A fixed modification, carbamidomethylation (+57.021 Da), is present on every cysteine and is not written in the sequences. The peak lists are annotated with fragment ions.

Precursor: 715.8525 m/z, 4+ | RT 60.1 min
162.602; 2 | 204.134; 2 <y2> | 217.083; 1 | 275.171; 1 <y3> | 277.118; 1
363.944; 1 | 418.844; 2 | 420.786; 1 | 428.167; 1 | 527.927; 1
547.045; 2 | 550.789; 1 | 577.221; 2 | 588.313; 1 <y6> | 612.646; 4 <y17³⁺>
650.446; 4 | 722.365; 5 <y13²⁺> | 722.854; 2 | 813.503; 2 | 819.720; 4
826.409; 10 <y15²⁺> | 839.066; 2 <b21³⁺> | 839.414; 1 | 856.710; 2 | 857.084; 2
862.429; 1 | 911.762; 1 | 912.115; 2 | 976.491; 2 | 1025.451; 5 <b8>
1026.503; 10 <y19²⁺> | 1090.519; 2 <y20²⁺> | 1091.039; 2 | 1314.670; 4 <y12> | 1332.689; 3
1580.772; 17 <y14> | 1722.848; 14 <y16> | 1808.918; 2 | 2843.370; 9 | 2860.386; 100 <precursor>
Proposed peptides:
1. KFEEFQTDLAAHEERVNEVNQAAGK | 0.99
Modified residues: none | Molecular formula: C123H190N36O43 | Theoretical neutral mass: 2859.3787 Da | Precursor error: +0.7 ppm | Precursor neutral mass: 2859.381 Da | Residues whose order the peaks leave open: K1-F5, T7-D8, E14-V19, N20-Q21, G24-K25

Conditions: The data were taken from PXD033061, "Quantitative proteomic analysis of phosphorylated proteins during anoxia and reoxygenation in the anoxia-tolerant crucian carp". Material from Carassius carassius was analysed. Sample conditions: material: brain; extract: phosphopeptides (TiO2 enrichment). The sample was digested using trypsin. The peptides were measured on Q Exactive.